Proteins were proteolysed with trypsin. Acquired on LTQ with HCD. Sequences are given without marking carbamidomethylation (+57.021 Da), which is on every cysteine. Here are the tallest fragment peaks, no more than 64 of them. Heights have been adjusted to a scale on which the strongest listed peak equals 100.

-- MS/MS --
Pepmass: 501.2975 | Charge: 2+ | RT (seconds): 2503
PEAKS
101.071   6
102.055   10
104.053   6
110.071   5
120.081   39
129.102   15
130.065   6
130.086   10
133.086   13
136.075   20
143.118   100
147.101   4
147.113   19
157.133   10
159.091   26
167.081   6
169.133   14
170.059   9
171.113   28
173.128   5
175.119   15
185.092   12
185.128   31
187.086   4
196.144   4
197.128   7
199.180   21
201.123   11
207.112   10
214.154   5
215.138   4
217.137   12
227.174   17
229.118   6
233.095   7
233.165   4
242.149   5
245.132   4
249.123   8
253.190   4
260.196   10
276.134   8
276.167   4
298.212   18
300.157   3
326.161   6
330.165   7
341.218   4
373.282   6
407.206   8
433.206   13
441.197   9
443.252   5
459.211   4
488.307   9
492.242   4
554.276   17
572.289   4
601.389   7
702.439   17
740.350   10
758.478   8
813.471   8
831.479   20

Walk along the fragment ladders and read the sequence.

Precursor record: m/z 501.2975 | charge 2+ | neutral mass 1000.580 Da.

y fragments, read from the C-terminus, starting with one water and one proton (19.018):
y1 147.113: +128.095 = K
y2 260.196: +113.083 = L/I
y3 373.282: +113.086 = L/I
y4 488.307: +115.025 = D
y5 601.389: +113.082 = L/I
y6 702.439: +101.050 = T
y7 831.479: +129.040 = E
From the last y ion to the intact peptide (MH+): 170.11 = tentatively A + V, or G + L/I, order unknown

b series from the N-terminal end, starting value H+ (1.007):
b2 171.113: +170.106 = tentatively A + V, or G + L/I, order unknown
b3 300.157: +129.044 = E

What the steps support is [gap 170.106]ETLDLLK; they leave the rest open. Each L may be isoleucine.

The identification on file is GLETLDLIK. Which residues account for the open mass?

- GL: calculated 170.106, observed 170.106
Total: 1000.580 Da calculated, 1000.580 Da from the precursor.

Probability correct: 0.99
Peak annotations: 102.055 = immonium E | 129.102 = y1-H2O | 130.086 = y1-NH3 | 143.118 = a2 | 147.113 = y1 | 171.113 = b2 | 260.196 = y2 | 300.157 = b3 | 330.165 = internal TLD | 373.282 = y3 | 443.252 = internal TLDL | 459.211 = internal ETLD | 488.307 = y4 | 601.389 = y5 | 702.439 = y6 | 813.471 = y7-H2O | 831.479 = y7